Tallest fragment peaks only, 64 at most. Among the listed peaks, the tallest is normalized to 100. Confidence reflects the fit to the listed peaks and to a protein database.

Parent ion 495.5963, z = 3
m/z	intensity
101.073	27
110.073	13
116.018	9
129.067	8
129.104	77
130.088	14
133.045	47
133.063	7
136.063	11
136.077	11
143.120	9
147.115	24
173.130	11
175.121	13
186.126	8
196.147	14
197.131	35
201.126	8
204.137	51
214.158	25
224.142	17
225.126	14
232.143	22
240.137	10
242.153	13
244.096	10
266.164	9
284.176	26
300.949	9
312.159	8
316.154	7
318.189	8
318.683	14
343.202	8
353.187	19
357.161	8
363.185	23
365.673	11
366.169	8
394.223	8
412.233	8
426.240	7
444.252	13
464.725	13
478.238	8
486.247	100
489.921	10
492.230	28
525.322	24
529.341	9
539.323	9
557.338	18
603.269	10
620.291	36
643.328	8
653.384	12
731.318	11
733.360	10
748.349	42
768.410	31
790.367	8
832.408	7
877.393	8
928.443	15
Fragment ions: {"147.12": "y1", "284.18": "y2", "412.23": "y3", "525.32": "y4", "653.38": "y5", "768.41": "y6", "928.44": "y7", "464.73": "y7^2", "343.20": "b3", "444.25": "b4", "557.34": "b5", "129.10": "y1-18", "130.09": "y1-17", "266.16": "y2-18", "394.22": "y3-18", "318.68": "y5-17^2", "426.24": "b4-18", "539.32": "b5-18", "529.34": "a5", "489.92": "precursor-17^3", "316.15": "internal VDT", "101.07": "Imm-Q", "110.07": "Imm-H", "133.05": "Imm-C(cam)"}
Candidate: KVDTLC[+57.0215]N[+0.9840]QLQHK
Confidence in the match: high
Lower-ranked matches: none
PTMs: carbamidomethylation on C6 and deamidation on N7
Chemical formula: C62H105N19O21S
Theoretical neutral mass: 1483.7453 Da
Share of listed intensity explained: 39%
Backbone bonds with an ion: 9 of 11
Source protein: Helix-turn-helix transcriptional regulator (CKN69_05805, A0A2R8A313)
Protein positions: 77-88
Residues whose order the peaks leave open: K1-D3

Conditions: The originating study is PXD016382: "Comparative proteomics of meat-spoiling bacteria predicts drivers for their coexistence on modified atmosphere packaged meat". Experimental condition: material: bacterial cells; medium: meat simulation medium; time: exponential growth phase. For digestion, trypsin was used. Instrument: Q Exactive HF-X (fragmentation by HCD).